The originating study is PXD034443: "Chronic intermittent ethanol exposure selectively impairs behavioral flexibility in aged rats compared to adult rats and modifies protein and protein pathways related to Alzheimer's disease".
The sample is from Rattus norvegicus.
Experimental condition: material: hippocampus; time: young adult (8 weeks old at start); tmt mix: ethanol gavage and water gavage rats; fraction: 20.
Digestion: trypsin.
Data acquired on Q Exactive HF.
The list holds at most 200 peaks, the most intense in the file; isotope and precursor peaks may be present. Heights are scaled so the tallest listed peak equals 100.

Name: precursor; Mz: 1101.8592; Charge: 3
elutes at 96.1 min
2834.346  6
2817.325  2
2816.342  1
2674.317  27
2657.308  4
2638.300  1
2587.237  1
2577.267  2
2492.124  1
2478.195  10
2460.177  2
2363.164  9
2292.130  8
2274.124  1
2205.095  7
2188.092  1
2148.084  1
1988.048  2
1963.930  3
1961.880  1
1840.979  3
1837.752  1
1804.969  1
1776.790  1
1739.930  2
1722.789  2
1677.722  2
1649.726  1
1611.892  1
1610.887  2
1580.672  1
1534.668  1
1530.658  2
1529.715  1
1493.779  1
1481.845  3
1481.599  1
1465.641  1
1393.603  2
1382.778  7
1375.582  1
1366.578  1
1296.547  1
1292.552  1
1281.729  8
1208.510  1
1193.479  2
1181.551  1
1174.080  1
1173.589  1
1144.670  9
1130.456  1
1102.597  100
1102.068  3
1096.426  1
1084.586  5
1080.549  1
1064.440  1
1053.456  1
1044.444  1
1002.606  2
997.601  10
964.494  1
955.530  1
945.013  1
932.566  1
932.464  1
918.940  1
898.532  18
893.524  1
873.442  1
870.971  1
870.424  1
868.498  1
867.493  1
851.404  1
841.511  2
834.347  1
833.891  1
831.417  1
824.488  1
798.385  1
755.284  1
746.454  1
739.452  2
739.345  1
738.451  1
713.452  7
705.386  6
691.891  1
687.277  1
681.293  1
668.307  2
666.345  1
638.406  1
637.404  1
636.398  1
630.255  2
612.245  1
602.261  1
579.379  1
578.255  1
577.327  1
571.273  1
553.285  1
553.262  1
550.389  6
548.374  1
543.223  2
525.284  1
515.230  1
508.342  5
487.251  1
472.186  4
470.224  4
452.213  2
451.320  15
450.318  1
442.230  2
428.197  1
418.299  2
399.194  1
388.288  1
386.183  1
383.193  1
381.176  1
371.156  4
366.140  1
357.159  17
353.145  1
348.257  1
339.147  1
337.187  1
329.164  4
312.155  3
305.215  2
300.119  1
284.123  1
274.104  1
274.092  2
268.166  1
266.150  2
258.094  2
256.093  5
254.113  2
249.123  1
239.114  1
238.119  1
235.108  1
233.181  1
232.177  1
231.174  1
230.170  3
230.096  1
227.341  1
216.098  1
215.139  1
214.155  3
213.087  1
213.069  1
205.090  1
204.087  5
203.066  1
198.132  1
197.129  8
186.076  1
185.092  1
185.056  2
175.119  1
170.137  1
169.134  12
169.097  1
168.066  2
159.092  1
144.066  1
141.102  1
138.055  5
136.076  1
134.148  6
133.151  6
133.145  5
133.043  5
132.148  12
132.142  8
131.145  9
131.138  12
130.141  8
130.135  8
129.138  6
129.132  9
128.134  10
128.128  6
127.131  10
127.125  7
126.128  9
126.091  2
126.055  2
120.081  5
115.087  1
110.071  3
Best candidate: DSAPVC(+57.02)PVDASGC(+57.02)FTEEVTHFVGQYVK(+304.21) 99%
Mass error: +0.3 ppm
Bond coverage: 25 of 26
Taxon: Rattus norvegicus
Order taken from the database: D1-S2
Fragment matches: 2674.317 is y21, 898.532 is y5, 357.159 is internal PVC(+57.02), 451.320 is y1, 131.138 is reporter ion, 132.148 is reporter ion, 169.134 is internal PV-CO, 997.601 is y6, 2478.195 is y19, 128.134 is reporter ion, 127.131 is reporter ion, 129.132 is reporter ion, 1144.670 is y7, 126.128 is reporter ion, 2363.164 is y18, 131.145 is reporter ion, 1281.729 is y8, 132.142 is reporter ion, 197.129 is internal PV, 130.135 is reporter ion, 2292.130 is y17, 130.141 is reporter ion, 127.125 is reporter ion, 1382.778 is y9, 713.452 is y3, 2205.095 is y16, 128.128 is reporter ion, 550.389 is y2, 133.151 is reporter ion, 2834.346 is y22, 129.138 is reporter ion, 134.148 is reporter ion, 133.145 is reporter ion, 120.081 is immonium F, 256.093 is b3-H2O, 133.043 is immonium C(cam), 2657.308 is y21-NH3, 371.156 is b4, 470.224 is b5, 472.186 is internal C(+57.02)PVD, 312.155 is internal PVD, 1840.979 is y13, 1481.845 is y10, 110.071 is immonium H, 2577.267 is y20, 305.215 is cleaved tag, 452.213 is b5-H2O, 185.056 is b2-H2O, 841.511 is y4, 668.307 is internal PVC(+57.02)PVD, 1988.048 is y14, 2460.177 is y19-H2O, 630.255 is b6, 2817.325 is y22-NH3, 1610.887 is y11, 442.230 is a5, 1739.930 is y12, 612.245 is b6-H2O, 2148.084 is y15, 274.104 is b3, 169.097 is internal AP, 353.145 is b4-H2O, 2274.124 is y17-H2O, 602.261 is a6, 268.166 is internal APV, 136.076 is immonium Y, 383.193 is internal PVDA, 170.137 is internal PV-CO M+1, 824.488 is y4-NH3, 386.183 is internal THF, 203.066 is b2, 198.132 is internal PV M+1, 1611.892 is y11 M+1, 216.098 is internal ASG, 2816.342 is y22-H2O, 141.102 is internal AP-CO, 428.197 is internal APVC(+57.02), 249.123 is internal FT, 691.891 is y9^2+, 239.114 is internal TH